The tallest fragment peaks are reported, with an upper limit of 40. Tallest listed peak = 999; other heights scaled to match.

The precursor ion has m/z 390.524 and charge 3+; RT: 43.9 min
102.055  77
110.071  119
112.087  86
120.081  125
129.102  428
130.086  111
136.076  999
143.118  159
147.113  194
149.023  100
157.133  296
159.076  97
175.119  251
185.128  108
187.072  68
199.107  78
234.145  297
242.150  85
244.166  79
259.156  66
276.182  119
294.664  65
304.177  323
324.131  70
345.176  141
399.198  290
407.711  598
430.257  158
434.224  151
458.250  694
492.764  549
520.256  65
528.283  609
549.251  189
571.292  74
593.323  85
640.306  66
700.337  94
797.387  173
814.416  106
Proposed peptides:
#1 RFPGYDAESK, high, 99%
PTMs: none
Share of listed intensity explained: 48%
Cleavages seen: 6 of 9
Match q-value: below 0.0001
Source protein: Large ribosomal subunit protein uL18 (DPMN_151457, A0A9D4J6Z2)
Protein positions: 179-188
Matched peaks: 102.055 = immonium E | 112.087 = immonium R-NH3 | 120.081 = immonium F | 129.102 = y1-H2O | 130.086 = y1-NH3 | 136.076 = immonium Y | 147.113 = y1 | 234.145 = y2 | 276.182 = a2 | 304.177 = b2 | 345.176 = y3-H2O | 430.257 = a4 | 434.224 = y4 | 458.250 = b4 | 549.251 = y5

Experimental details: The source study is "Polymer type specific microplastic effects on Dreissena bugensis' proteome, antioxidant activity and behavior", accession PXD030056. Sample origin: Dreissena rostriformis bugensis. Conditions of this sample: material: digestive gland. Peptides were produced with trypsin as the protease. Note that the instrument was Q Exactive HF-X.